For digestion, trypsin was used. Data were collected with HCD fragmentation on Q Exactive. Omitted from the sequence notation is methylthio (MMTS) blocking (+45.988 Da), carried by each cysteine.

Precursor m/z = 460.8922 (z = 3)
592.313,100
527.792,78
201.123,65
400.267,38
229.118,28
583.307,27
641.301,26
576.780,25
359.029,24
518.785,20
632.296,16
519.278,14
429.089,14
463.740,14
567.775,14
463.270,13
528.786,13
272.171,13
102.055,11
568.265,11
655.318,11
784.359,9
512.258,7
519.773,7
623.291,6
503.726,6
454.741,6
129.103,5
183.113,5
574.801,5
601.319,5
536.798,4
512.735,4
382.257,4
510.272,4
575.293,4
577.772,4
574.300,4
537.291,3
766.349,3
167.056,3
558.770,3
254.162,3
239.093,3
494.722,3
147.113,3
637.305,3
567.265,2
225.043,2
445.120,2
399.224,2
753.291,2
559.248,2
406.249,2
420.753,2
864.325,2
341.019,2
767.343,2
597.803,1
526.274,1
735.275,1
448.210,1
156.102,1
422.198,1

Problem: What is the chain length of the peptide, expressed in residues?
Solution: Residues: 11.

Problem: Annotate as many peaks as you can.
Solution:
147.113,y1 +K
400.267,y3 +PR
567.265,y4 +S(+79.97)
512.258,y8^2+
576.780,y9^2+ +E
641.301,y10^2+ +E
229.118,b2 +VE
129.103,y1-H2O
382.257,y3-H2O
406.249,y7-H3PO4^2+
463.270,y8-H3PO4^2+
527.792,y9-H3PO4^2+
567.775,y9-H2O^2+
568.265,y9-NH3^2+
592.313,y10-H3PO4^2+
632.296,y10-H2O^2+
201.123,a2
254.162,int PR
102.055,immonium E

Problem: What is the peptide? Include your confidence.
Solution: VEENSVRS(+79.97)PRK
Confidence: 95%
Lower-ranked matches: none

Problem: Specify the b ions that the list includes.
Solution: b2.

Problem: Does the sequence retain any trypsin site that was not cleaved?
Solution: The number of missed sites is 2: after R7 and R10.